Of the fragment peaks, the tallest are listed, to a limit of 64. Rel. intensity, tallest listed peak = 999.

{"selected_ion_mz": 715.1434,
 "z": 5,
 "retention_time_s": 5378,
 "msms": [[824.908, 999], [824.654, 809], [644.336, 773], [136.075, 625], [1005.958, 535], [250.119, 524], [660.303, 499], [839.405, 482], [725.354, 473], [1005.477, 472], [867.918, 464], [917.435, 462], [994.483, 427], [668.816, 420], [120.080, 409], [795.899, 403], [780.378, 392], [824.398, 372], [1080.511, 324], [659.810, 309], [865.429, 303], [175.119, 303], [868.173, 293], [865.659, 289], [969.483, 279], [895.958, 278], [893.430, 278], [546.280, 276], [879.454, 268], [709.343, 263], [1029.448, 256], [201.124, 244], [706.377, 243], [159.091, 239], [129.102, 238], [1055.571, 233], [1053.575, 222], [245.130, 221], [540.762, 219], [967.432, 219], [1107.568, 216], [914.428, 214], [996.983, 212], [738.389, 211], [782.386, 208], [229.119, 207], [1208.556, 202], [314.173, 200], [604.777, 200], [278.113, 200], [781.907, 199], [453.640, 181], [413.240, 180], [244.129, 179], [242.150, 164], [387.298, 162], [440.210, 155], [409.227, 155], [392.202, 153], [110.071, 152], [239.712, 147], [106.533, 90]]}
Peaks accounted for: 175.119 = y_1; 409.227 = y_3; 546.280 = y_4; 709.343 = y_5; 780.378 = y_6; 917.435 = y_7; 1080.511 = y_8; 540.762 = y_8++; 1208.556 = y_9; 604.777 = y_9++; 668.816 = y_10++; 725.354 = y_11++; 781.907 = y_12++; 839.405 = y_13++; 895.958 = y_14++; 969.483 = y_15++; 278.113 = b_2; 1005.477 = b_17++; 660.303 = y_10-NH3++; 250.119 = a_2; 201.124 = int(DL-CO); 229.119 = int(DL); 242.150 = int(LQ); 244.129 = int(DK); 110.071 = imm(H); 120.080 = imm(F); 136.075 = imm(Y)
Candidates, best first:
#1 NYDLDRDGEIDKEAFIDILQQYHAYHYAR 99%
PTMs: none; Molecular formula: C160H231N43O51; Theoretical neutral mass: 3570.6804 Da; Backbone bonds with an ion: 15 of 28; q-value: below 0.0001; Protein's organism: Toxoplasma gondii; Neutral mass: 3570.681 Da; Order not shown by the fragments: N1-Y2, D3-A14, Y27-A28

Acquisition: Derived from Toxoplasma gondii ME49. Sample conditions: strain: ME49; extract: in-gel tryptic digest. Digestion: trypsin. Instrument used: Orbitrap Eclipse.